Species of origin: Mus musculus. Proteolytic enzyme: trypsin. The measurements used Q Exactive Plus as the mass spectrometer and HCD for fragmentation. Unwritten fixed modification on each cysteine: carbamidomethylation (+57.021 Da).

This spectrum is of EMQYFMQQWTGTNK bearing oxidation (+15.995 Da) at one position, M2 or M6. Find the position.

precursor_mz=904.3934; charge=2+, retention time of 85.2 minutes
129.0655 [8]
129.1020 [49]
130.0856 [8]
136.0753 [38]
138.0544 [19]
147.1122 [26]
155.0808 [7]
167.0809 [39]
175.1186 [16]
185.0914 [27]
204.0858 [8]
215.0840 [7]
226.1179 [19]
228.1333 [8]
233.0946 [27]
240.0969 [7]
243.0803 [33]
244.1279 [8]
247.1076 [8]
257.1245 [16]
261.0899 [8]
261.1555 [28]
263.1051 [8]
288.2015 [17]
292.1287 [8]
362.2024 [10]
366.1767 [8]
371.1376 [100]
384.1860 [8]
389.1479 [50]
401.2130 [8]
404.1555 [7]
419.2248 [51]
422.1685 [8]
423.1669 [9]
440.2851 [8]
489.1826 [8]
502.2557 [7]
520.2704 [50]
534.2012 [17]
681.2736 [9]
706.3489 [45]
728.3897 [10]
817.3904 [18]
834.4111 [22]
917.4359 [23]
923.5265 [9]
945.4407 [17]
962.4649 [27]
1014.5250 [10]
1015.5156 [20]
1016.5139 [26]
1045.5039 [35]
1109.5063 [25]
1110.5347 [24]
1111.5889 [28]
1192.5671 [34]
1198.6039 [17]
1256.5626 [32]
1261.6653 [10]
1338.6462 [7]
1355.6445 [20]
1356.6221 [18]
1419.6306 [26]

The modification resides on M6; written in full, EMQYFM(+15.99)QQWTGTNK. M6 accounts for b3 at 389.1479, y10 at 1256.5626 and y11 at 1419.6306, which M2 cannot do.

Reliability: 0.99
What each peak is:
b3-H2O 371.1376
y4 419.2248
y5 520.2704
b3 389.1479
y1-H2O 129.1020
y6 706.3489
immonium Y 136.0753
y9-CH4SO 1045.5039
y10-CH4SO 1192.5671
b2-H2O 243.0803
y10 1256.5626
y2 261.1555
y8 962.4649
a2 233.0946
y1 147.1122
y11 1419.6306
y9 1109.5063
y7 834.4111
b4-H2O 534.2012
y8-NH3 945.4407
internal-QQ 257.1245
y3 362.2024
internal-MQY 423.1669
b5-H2O 681.2736
y2-NH3 244.1279
internal-QY 292.1287
y4-H2O 401.2130
b2 261.0899
y1-NH3 130.0856
y5-H2O 502.2557
internal-M(+15.99)QQ 404.1555